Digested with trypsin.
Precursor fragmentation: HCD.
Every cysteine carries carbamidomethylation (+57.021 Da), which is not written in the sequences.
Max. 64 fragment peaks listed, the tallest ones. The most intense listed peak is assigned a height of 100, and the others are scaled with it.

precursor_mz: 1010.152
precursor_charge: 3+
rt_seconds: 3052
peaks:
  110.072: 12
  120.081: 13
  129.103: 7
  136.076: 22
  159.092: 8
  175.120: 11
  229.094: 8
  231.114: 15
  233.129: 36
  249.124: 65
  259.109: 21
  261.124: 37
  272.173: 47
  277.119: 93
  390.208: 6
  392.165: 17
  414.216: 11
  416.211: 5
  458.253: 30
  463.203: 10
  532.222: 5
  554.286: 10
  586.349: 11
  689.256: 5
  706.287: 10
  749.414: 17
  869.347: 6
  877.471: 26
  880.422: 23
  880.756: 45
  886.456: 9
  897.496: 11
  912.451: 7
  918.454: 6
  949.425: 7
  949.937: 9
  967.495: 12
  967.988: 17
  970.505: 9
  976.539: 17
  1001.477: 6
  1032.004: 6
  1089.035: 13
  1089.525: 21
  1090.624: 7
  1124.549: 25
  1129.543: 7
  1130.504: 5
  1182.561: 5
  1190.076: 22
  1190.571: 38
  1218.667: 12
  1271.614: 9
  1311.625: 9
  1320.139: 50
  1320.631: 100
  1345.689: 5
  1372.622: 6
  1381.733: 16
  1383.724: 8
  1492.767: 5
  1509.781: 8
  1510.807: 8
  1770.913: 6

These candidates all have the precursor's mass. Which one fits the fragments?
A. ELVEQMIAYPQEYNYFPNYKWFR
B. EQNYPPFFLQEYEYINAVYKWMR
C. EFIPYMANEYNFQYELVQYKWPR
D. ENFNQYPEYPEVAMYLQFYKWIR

Selected: C, EFIPYMANEYNFQYELVQYKWPR. Matched b and y ions: 2 for A, 1 for B, 20 for C and 1 for D.

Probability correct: 99%
Peak labels:
- F immonium, 120.081
- Y immonium, 136.076
- W immonium, 159.092
- y1, 175.120
- internal-PY-CO, 233.129
- a2, 249.124
- b2-H2O, 259.109
- internal-PY, 261.124
- y2, 272.173
- b2, 277.119
- b3, 390.208
- internal-PYM, 392.165
- y3, 458.253
- internal-PYMA, 463.203
- y4, 586.349
- internal-PYMANE, 706.287
- y5, 749.414
- y6, 877.471
- y20^3+, 880.422
- y20^3+ M+1, 880.756
- b8-NH3, 949.425
- y14^2+, 967.495
- y14^2+ M+1, 967.988
- y7, 976.539
- y15^2+, 1032.004
- y16^2+, 1089.035
- y17^2+, 1124.549
- y18^2+, 1190.076
- y18^2+ M+1, 1190.571
- y9, 1218.667
- y19^2+, 1271.614
- y20-NH3^2+, 1311.625
- y20^2+, 1320.139
- y20^2+ M+1, 1320.631
- y10, 1381.733
- y11-NH3, 1492.767
- y11, 1509.781
- y13, 1770.913